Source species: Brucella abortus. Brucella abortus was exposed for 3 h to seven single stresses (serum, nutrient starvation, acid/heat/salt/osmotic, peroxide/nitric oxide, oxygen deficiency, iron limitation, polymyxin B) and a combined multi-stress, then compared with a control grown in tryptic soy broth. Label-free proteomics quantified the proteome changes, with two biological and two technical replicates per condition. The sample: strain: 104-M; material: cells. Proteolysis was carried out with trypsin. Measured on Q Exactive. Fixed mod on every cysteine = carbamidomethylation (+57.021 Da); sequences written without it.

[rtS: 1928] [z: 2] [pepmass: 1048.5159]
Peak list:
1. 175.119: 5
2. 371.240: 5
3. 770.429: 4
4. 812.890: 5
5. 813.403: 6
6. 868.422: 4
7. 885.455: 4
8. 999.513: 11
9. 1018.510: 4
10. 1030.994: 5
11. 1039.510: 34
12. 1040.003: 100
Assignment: QTLEHIYPDNDRNEPVR
Match probability: 90%
Molecular formula: C89H138N28O31; Bond coverage: 6 of 16; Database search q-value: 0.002; Protein: DNA-directed RNA polymerase subunit beta (rpoB, Q57CP8); Location: 1168-1184; Neutral mass: 2095.017 Da; Order not fixed by the main ion series: Q1-E4, H5-Y7, P8-D9, N10-D11, R12-E14, P15-V16
Identified fragments:
* 1040.003 = parent-NH3++
* 1039.510 = parent-H2O++
* 999.513 = y8
* 371.240 = y3
* 175.119 = y1
* 812.890 = y13++
* 885.455 = b7
* 770.429 = y6
* 868.422 = b7-NH3